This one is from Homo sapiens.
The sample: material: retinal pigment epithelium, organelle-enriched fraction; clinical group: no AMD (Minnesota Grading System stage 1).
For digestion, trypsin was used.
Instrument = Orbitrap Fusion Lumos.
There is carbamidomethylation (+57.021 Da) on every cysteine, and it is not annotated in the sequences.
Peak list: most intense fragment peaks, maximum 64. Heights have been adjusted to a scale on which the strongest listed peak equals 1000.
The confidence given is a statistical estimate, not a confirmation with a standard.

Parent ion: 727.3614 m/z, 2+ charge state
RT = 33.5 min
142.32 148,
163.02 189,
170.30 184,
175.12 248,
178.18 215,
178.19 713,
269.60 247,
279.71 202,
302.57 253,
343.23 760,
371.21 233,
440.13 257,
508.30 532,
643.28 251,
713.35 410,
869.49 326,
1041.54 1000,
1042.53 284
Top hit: STSHGDTFLPHVR - 0.90
Modified residues: none
Molecular formula: C63H96N20O20
Intensity explained: 33%
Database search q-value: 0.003
Source protein: FERM domain-containing protein 5 (FRMD5, Q7Z6J6)
Position in protein: 394-406
Organism: Homo sapiens
Observed mass: 1452.708 Da
Peak annotations: {"175.12": "y1", "508.30": "y4", "869.49": "y7", "1041.54": "y9"}